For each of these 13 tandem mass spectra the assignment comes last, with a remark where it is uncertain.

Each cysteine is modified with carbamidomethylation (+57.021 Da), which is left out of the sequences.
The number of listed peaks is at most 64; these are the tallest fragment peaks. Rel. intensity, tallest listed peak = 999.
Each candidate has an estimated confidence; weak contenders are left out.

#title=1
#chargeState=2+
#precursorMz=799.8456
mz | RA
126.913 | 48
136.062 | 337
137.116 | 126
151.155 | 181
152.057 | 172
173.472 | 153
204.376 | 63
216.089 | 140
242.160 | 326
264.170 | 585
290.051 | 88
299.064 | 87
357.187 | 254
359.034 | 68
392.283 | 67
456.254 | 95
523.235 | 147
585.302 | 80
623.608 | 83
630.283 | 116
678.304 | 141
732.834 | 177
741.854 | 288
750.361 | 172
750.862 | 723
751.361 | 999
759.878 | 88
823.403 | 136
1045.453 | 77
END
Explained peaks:
y2: 242.160
y3: 357.187
y4: 456.254
y5: 585.302
y7: 823.403
b2: 264.170
y1-18: 137.116
b6-98: 678.304
b9-98: 1045.453
b9-98^2: 523.235
b11-98^2: 630.283
prec-98^2: 750.862
prec-98^2 iso1: 751.361
ID: R[Label:13C(6)15N(4)]PS[Phospho]TEDTHEVDSK[Label:13C(6)15N(2)]
Probability correct: 0.75
Alternatives: R[Label:13C(6)15N(4)]PST[Phospho]EDTHEVDSK[Label:13C(6)15N(2)] (0.25)
Source protein: Transient receptor potential cation channel subfamily M member 7 (TRPM7, Q96QT4)

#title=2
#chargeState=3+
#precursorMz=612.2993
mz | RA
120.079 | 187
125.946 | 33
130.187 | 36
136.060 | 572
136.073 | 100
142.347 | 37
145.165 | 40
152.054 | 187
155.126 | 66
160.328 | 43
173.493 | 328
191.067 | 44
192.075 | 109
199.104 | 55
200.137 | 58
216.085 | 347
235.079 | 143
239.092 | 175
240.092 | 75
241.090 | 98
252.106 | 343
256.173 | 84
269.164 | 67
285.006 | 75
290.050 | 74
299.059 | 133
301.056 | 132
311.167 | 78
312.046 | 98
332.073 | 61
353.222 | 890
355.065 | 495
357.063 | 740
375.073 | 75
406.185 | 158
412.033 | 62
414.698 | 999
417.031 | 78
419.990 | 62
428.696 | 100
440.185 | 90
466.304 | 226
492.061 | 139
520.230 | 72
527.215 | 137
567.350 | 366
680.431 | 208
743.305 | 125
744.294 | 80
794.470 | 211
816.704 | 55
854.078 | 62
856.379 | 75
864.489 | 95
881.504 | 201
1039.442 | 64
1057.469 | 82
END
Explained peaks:
y1: 155.126
y2: 256.173
y3: 353.222
y4: 466.304
y5: 567.350
y6: 680.431
y7: 794.470
y8: 881.504
b2: 252.106
b4: 440.185
b5: 527.215
y2-17^2: 120.079
y8-17: 864.489
b2-17: 235.079
b7-98: 743.305
b8-98: 856.379
b8-98^2: 428.696
b10-98: 1057.469
ID: NHSTSFS[Phospho]LSNLTLPTK[Label:13C(6)15N(2)]
Probability correct: 0.80
Alternatives: NHSTS[Phospho]FSLSNLTLPTK[Label:13C(6)15N(2)] (0.15)
Source protein: MAP kinase-activating death domain protein (MADD, Q8WXG6)

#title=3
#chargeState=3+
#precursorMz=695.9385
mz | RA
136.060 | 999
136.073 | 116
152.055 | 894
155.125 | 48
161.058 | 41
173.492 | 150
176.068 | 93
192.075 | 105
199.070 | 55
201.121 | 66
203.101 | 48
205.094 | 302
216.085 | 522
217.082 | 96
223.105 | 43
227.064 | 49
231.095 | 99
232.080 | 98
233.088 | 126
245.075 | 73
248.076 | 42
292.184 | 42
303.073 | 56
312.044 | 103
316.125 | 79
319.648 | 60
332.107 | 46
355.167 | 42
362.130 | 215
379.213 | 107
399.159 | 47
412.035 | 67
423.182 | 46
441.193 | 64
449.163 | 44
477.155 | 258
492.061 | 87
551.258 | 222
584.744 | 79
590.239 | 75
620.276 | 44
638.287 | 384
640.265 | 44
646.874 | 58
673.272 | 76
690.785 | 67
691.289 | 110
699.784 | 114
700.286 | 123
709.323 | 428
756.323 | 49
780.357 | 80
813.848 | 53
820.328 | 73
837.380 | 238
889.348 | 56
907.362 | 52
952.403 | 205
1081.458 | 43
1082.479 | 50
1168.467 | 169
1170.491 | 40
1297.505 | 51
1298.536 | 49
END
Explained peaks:
y1: 155.125
y2: 292.184
y3: 379.213
y5: 551.258
y6: 638.287
y6^2: 319.648
y7: 709.323
y7^2: 355.167
y8: 780.357
y9: 837.380
y10: 952.403
y11: 1081.458
y12: 1168.467
y12^2: 584.744
y13: 1297.505
y14^2: 699.784
y15^2: 756.323
y16^2: 813.848
y6-18: 620.276
y13-18^2: 640.265
y14-18^2: 690.785
b2-98: 233.088
b3-98: 362.130
b4-98: 477.155
b5-98: 590.239
b6-98: 691.289
b7-98: 820.328
b8-98: 907.362
a2: 303.073
internal ES-18: 199.070
internal TE-28: 203.101
internal ES: 217.082
internal ED-18: 227.064
internal TE: 231.095
internal ED: 245.075
internal SED: 332.107
imm. Y: 136.073
y14^2 iso1: 700.286
y11 iso1: 1082.479
ID: S[Phospho]YEDLTESEDGAASGDSHK[Label:13C(6)15N(2)]
Probability correct: 0.99
Chemical formula: C74[13C]6H121N20[15N]2O41P
Source protein: Vacuolar fusion protein MON1 homolog A (MON1A, Q86VX9)

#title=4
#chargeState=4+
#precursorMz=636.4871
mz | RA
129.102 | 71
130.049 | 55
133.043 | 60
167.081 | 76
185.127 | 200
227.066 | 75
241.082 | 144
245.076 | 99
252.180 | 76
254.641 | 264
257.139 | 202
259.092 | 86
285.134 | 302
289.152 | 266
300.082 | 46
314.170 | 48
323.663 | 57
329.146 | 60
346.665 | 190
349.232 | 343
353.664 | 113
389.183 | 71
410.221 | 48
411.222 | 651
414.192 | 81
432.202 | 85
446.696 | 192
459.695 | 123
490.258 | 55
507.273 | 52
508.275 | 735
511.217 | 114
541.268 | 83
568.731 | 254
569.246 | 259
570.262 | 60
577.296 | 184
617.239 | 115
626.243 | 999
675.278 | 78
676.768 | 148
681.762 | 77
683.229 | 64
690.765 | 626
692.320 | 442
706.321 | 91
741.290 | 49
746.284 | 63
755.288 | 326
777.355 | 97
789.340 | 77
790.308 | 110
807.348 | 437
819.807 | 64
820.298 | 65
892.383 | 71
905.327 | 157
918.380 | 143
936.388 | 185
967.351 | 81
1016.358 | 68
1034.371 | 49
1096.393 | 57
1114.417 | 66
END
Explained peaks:
y1: 185.127
y2: 314.170
y3: 411.222
y4: 508.275
y4^2: 254.641
y5: 675.278
y7: 905.327
y8: 1034.371
b2: 285.134
b3: 432.202
b5: 706.321
b5^2: 353.664
b6: 777.355
b6^2: 389.183
b7: 892.383
b7^2: 446.696
b8^2: 511.217
b9^2: 568.731
b10^2: 626.243
b11^2: 690.765
b12^2: 755.288
b13^2: 819.807
y4-18: 490.258
y5-98: 577.296
y5-98^2: 289.152
y6-98: 692.320
y6-98^2: 346.665
y7-98: 807.348
y8-98: 936.388
y8-18: 1016.358
b3-18: 414.192
b10-18^2: 617.239
b11-18^2: 681.762
b12-18^2: 746.284
a2: 257.139
internal DE-18: 227.066
internal EE-18: 241.082
internal DE: 245.076
internal EE: 259.092
b13^2 iso1: 820.298
ID: HFFHHADEDDEEEDDS[Phospho]PPER[Label:13C(6)15N(4)]
Probability correct: 0.99
Chemical formula: C97[13C]6H138N25[15N]4O45P
Source protein: Inositol hexakisphosphate and diphosphoinositol-pentakisphosphate kinase 2 (PPIP5K2, O43314)

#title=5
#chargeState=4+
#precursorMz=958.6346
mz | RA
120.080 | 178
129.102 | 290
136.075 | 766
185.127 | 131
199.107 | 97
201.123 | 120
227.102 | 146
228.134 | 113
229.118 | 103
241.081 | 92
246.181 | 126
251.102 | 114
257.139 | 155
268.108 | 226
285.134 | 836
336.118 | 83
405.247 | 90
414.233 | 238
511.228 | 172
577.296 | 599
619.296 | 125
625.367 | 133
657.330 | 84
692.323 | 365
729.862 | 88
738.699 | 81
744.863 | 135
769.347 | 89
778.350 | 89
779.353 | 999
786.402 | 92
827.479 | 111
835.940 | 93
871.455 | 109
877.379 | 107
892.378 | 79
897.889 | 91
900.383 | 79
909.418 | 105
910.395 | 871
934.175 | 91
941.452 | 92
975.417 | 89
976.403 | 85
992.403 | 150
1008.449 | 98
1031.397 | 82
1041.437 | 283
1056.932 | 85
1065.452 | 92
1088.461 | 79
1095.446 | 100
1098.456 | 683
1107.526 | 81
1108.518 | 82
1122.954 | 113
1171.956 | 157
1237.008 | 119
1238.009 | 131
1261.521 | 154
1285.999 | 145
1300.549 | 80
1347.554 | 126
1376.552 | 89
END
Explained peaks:
y1: 185.127
y4: 414.233
y5: 577.296
y6: 692.323
y7: 779.353
y8: 910.395
y9: 1041.437
y10: 1098.456
y11: 1261.521
y12: 1376.552
b2: 285.134
b4: 511.228
b8: 941.452
b11: 1300.549
b17^2: 1056.932
b19^2: 1171.956
b21^2: 1285.999
y4-17^2: 199.107
y8-18: 892.378
b15-98^2: 897.889
b18-98^2: 1065.452
b19-98^2: 1122.954
b21-98^2: 1237.008
a2: 257.139
internal DL-28: 201.123
internal PE: 227.102
internal DL: 229.118
internal GYD: 336.118
internal PEPYGL: 657.330
imm. F: 120.080
imm. Y: 136.075
ID: FHPEPYGLEDDQR[Label:13C(6)15N(4)]S[Phospho]MGYDDLDYGMMSDYGTAR[Label:13C(6)15N(4)]
Probability correct: 0.99
Chemical formula: C148[13C]12H228N33[15N]8O60PS3
Source protein: Catenin delta-1 (CTNND1, O60716)

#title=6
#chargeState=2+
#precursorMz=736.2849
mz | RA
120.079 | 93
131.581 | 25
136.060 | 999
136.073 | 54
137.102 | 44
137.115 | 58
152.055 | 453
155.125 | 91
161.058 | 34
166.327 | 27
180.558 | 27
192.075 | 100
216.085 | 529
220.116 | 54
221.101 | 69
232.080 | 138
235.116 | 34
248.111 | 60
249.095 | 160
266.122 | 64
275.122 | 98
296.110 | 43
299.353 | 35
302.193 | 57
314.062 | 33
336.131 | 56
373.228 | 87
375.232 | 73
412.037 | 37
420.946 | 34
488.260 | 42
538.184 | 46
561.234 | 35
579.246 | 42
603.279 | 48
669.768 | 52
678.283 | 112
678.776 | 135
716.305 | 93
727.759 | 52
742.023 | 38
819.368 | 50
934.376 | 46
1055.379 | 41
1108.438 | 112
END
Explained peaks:
y1: 155.125
y2: 302.193
y3: 373.228
y4: 488.260
y5: 603.279
b2: 266.122
y1-18: 137.115
y7-98: 819.368
y10-98: 1108.438
b2-18: 248.111
b2-17: 249.095
b3-17: 336.131
b5-17: 538.184
prec-17^2: 727.759
imm. F: 120.079
ID: QHSSDS[Phospho]FDDAFK[Label:13C(6)15N(2)]
Probability correct: 0.95
Chemical formula: C53[13C]6H83N14[15N]2O26P
Source protein: Cap-specific mRNA (nucleoside-2'-O-)-methyltransferase 1 (CMTR1, Q8N1G2)

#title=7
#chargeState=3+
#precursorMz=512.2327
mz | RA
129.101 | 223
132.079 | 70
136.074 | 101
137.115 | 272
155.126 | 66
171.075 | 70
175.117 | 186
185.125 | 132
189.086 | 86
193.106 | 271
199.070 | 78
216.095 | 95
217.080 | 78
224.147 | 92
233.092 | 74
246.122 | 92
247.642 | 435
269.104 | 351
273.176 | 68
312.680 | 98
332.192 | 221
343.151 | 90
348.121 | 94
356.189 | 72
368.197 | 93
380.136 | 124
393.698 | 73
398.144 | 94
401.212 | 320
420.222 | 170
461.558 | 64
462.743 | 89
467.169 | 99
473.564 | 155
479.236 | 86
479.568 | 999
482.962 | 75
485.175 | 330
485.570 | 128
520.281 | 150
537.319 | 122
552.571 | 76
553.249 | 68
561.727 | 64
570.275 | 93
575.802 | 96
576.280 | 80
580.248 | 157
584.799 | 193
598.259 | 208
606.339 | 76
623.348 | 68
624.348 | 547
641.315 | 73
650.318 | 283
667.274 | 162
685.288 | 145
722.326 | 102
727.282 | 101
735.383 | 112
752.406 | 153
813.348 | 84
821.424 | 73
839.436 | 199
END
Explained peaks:
y1: 185.125
y2: 332.192
y5: 722.326
b2: 269.104
b3: 398.144
b4: 485.175
b5: 598.259
b6: 685.288
b6^2: 343.151
b7: 813.348
y3-98: 401.212
y4-98: 537.319
y5-98: 624.348
y5-98^2: 312.680
y6-98: 752.406
y7-98: 839.436
y7-98^2: 420.222
y9-98^2: 520.281
y10-98^2: 584.799
y11-98^2: 650.318
b3-18: 380.136
b4-18: 467.169
b5-18: 580.248
b6-18: 667.274
prec-98^3: 479.568
internal ES-28: 189.086
internal ES-18: 199.070
internal SQ: 216.095
internal ES: 217.080
internal SK[Label:13C(6)15N(2)]: 224.147
internal MES: 348.121
ID: HMESLSQSK[Label:13C(6)15N(2)]S[Phospho]FR[Label:13C(6)15N(4)]
Probability correct: 0.99
Chemical formula: C48[13C]12H98N13[15N]6O23PS
Source protein: Enhancer of mRNA-decapping protein 3 (EDC3, Q96F86)

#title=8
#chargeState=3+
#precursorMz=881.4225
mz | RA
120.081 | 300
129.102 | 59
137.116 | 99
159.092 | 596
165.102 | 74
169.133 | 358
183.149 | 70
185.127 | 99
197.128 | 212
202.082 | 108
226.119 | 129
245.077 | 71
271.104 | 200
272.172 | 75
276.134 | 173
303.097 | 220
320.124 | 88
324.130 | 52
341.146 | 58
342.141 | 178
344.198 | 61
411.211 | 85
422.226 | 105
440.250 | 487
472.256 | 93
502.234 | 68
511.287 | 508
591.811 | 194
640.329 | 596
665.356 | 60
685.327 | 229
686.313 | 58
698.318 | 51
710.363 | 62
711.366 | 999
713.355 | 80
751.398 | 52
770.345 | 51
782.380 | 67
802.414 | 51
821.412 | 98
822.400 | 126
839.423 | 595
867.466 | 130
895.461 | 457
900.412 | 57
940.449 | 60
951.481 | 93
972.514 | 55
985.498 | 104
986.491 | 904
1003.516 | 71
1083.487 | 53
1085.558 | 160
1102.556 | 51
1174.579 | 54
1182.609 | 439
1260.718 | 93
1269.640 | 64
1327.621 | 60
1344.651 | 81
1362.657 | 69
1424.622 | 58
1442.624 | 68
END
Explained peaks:
y1: 185.127
y4: 440.250
y5: 511.287
y6: 640.329
y7: 711.366
y8: 839.423
y9: 986.491
y10: 1085.558
y11: 1182.609
y11^2: 591.811
y12: 1269.640
b2: 202.082
y8-18: 821.412
y8-17: 822.400
y8-18^2: 411.211
b3-98: 271.104
b4-98: 342.141
b7-98: 665.356
b8-98: 802.414
b12-98: 1174.579
b14-98: 1362.657
b14-18: 1442.624
b15-18^2: 770.345
internal PV-28: 169.133
internal PV: 197.128
internal FQ: 276.134
internal PVF: 344.198
internal PVFQ: 472.256
imm. F: 120.081
ID: SNS[Phospho]APLIHGLSDTSPVFQAEAPSAR[Label:13C(6)15N(4)]
Probability correct: 0.80
Alternatives: S[Phospho]NSAPLIHGLSDTSPVFQAEAPSAR[Label:13C(6)15N(4)] (0.20)
Source protein: PPP2R1A-PPP2R2A-interacting phosphatase regulator 1 (PABIR1, Q96E09)

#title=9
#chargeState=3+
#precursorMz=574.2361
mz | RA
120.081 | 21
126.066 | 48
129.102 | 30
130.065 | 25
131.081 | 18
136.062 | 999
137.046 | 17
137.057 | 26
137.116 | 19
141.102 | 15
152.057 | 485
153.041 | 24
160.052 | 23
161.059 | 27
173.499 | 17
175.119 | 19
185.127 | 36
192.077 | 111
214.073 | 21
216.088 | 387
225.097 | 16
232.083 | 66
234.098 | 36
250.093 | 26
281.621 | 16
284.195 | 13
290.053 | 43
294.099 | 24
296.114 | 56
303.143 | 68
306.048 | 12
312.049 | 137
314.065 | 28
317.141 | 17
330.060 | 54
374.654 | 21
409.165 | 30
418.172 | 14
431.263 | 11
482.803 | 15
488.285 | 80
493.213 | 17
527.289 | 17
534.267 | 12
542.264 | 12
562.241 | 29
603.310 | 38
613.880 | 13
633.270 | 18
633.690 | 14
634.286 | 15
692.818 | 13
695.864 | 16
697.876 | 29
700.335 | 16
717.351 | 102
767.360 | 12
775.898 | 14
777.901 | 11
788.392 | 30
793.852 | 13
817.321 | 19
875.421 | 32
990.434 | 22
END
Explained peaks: no assignments
ID: not identified

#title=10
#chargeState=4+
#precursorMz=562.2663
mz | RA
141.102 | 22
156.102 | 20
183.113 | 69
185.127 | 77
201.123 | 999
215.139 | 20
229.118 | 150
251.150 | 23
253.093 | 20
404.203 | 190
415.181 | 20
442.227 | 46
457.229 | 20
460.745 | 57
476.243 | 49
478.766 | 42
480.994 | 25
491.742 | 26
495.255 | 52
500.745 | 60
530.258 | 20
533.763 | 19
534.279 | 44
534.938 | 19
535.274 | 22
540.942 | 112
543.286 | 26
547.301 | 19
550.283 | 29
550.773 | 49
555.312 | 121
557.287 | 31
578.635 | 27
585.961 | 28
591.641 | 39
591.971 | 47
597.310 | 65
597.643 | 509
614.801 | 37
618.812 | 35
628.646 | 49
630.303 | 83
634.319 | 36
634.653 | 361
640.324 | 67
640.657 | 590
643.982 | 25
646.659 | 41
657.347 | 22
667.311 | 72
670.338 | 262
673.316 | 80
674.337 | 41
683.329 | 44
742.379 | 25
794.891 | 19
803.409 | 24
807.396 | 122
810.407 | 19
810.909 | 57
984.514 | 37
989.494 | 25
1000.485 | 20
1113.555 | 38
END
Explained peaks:
y1: 185.127
y3: 442.227
y4: 555.312
y5: 670.338
y6: 807.396
y6^2: 404.203
y7^2: 460.745
y15^3: 630.303
y16^3: 673.316
b2: 229.118
b4: 415.181
y8-98: 989.494
y8-98^2: 495.255
y12-98^2: 742.379
y13-98^2: 810.909
b11-98^2: 614.801
a2: 201.123
internal LH: 251.150
internal HD: 253.093
ID: DLEGLHR[Label:13C(6)15N(4)]AEQS[Phospho]LHDLQER[Label:13C(6)15N(4)]
Probability correct: 0.99
Chemical formula: C77[13C]12H145N22[15N]8O35P
Source protein: Stromal interaction molecule 1 (STIM1, Q13586)

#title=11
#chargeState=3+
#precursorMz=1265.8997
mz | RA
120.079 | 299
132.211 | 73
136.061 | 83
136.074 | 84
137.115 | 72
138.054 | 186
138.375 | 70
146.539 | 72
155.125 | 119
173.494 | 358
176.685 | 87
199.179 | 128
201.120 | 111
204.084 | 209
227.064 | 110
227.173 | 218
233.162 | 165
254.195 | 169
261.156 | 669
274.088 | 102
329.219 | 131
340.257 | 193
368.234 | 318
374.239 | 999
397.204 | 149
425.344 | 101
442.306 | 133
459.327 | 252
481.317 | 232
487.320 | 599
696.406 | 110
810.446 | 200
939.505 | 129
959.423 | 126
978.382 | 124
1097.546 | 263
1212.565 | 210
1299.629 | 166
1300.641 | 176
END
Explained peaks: no assignments
ID: unidentified

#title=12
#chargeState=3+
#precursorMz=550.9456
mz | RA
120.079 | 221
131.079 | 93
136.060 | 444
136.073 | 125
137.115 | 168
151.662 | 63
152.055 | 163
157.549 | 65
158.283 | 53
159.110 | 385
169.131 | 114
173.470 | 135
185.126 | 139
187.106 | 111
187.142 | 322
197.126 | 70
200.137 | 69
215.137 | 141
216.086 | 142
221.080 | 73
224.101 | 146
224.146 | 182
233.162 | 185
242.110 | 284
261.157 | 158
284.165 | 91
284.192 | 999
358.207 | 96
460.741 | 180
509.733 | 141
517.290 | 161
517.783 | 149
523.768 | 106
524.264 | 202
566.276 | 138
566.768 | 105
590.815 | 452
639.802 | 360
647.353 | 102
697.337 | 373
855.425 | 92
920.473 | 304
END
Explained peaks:
y1: 185.126
y2: 284.192
y8^2: 509.733
y9^2: 566.276
y10^2: 639.802
y6-98: 697.337
y8-98: 920.473
y8-98^2: 460.741
y9-98^2: 517.290
y10-98^2: 590.815
y11-98^2: 647.353
b3-18: 242.110
a2: 131.079
internal TI-28: 187.142
internal TI-18: 197.126
internal TI: 215.137
internal SK[Label:13C(6)15N(2)]: 224.146
internal IF-28: 233.162
internal IF: 261.157
imm. F: 120.079
y9-98^2 iso1: 517.783
y9^2 iso1: 566.768
ID: ASTIFLSK[Label:13C(6)15N(2)]S[Phospho]QTDVR[Label:13C(6)15N(4)]
Probability correct: 0.55
Alternatives: ASTIFLSK[Label:13C(6)15N(2)]SQT[Phospho]DVR[Label:13C(6)15N(4)] (0.40)

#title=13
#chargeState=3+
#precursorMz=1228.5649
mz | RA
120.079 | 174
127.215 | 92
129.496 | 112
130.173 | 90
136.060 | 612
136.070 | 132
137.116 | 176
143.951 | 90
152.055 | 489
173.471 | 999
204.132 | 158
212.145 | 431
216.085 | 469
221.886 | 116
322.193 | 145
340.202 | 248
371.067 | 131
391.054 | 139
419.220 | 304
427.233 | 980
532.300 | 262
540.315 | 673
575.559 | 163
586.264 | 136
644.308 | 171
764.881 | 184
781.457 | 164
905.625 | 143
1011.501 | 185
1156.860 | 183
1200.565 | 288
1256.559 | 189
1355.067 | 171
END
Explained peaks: no assignments
ID: unidentified

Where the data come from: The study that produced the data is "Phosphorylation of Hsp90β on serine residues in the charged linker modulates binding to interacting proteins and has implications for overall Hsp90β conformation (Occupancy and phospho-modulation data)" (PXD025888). Sample organism: Homo sapiens. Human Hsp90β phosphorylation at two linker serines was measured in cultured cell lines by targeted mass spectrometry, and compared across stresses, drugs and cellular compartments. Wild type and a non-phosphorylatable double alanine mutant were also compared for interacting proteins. Instrument for these spectra: Orbitrap Fusion.